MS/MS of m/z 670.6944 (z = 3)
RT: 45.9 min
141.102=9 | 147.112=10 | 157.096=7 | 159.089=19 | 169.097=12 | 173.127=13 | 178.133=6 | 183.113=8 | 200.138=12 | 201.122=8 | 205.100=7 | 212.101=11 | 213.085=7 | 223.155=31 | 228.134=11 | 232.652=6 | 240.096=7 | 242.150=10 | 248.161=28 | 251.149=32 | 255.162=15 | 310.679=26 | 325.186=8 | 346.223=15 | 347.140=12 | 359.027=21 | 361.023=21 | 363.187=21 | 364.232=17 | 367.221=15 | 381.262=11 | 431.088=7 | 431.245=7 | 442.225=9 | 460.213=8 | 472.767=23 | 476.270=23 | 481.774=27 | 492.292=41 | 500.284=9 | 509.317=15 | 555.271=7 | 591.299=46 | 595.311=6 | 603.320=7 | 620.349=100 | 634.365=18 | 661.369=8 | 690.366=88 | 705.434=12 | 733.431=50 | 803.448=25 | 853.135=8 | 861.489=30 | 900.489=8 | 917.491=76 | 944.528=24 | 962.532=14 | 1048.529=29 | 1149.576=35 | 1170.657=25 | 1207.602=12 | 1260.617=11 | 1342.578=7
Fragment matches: y(1) +K = 147.112 | y(2) +T = 248.161 | y(3) +D = 363.187 | y(4) +L = 476.270 | y(5) +D = 591.299 | y(6) +V = 690.366 | y(7) +I = 803.448 | y(8) +N = 917.491 | y(9) +M = 1048.529 | y(10) +T = 1149.576 | b(2) +HI = 251.149 | b(3) +L = 364.232 | b(4) +Q = 492.292 | b(5) +Q = 620.349 | b(5)++ = 310.679 | b(6) +L = 733.431 | b(6)++ = 367.221 | b(7) +Q = 861.489 | b(7)++ = 431.245 | b(8) +T = 962.532 | b(8)++ = 481.774 | y(11)-NH3 = 1260.617 | b(3)-H2O = 346.223 | b(5)-NH3 = 603.320 | b(8)-H2O = 944.528 | b(8)-H2O++ = 472.767 | b(10)-H2O++ = 595.311 | a(2) = 223.155 | a(6) = 705.434 | internal-NI-CO = 200.138 | internal-NI = 228.134 | internal-LQ = 242.150 | internal-TMN = 347.140 | internal-NIVD = 442.225
Rank 1: HILQQLQTMNIVDLDTK 0.99
PTMs: none
Precursor error: -0.1 ppm
Explained intensity: 74%
Cleavages seen: 15 of 16
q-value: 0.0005
Source protein: Small ribosomal subunit protein eS19x (RPS19C, Q9FNP8)
Position in protein: 103-119
Taxon: Arabidopsis thaliana
Order taken from the database: H1-I2

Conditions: The material is from Arabidopsis thaliana. Proteolysis: trypsin.